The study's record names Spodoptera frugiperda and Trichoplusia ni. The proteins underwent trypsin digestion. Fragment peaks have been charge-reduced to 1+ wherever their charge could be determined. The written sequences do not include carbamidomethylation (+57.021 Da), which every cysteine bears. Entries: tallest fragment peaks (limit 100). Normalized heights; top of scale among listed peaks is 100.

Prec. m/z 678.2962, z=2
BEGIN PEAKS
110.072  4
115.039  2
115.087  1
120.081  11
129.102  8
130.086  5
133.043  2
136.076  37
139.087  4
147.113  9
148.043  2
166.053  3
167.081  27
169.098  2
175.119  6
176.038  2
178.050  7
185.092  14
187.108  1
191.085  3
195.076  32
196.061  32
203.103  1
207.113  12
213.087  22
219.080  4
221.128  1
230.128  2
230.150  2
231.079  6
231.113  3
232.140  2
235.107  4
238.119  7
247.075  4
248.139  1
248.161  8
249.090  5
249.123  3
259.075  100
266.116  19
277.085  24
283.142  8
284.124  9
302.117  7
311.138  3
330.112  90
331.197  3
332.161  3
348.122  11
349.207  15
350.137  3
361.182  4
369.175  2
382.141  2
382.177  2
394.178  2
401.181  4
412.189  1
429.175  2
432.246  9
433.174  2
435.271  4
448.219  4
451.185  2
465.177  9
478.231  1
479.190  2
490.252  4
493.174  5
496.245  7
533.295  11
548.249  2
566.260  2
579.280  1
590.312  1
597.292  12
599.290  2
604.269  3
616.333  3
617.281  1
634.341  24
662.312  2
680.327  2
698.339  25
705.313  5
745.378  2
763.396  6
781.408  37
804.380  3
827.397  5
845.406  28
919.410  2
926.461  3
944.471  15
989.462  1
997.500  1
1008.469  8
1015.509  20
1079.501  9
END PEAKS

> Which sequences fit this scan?
EM(+15.99)AYFTTM(+15.99)TTK (99%)

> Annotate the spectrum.
147.113 y(1)
248.161 y(2)
349.207 y(3)
496.245 y(4)
597.292 y(5)
698.339 y(6)
845.406 y(7)
1008.469 y(8)
1079.501 y(9)
277.085 b(2)
348.122 b(3)
129.102 y(1)-H2O
130.086 y(1)-NH3
230.150 y(2)-H2O
331.197 y(3)-H2O
432.246 y(4)-CH4SO
478.231 y(4)-H2O
533.295 y(5)-CH4SO
579.280 y(5)-H2O
634.341 y(6)-CH4SO
680.327 y(6)-H2O
781.408 y(7)-CH4SO
827.397 y(7)-H2O
944.471 y(8)-CH4SO
1015.509 y(9)-CH4SO
213.087 b(2)-CH4SO
259.075 b(2)-H2O
284.124 b(3)-CH4SO
330.112 b(3)-H2O
493.174 b(4)-H2O
249.090 a(2)
185.092 TT-H2O internal
191.085 M(+15.99)A-CO internal
203.103 TT internal
207.113 AY-CO internal
219.080 M(+15.99)A internal
221.128 FT-CO internal
231.113 FT-H2O internal
235.107 AY internal
249.123 FT internal
283.142 YF-CO internal
311.138 YF internal
350.137 TTM(+15.99) internal
382.141 M(+15.99)AY internal
382.177 AYF internal
394.178 YFT-H2O internal
412.189 YFT internal
451.185 TTM(+15.99)T internal
120.081 immonium F
136.076 immonium Y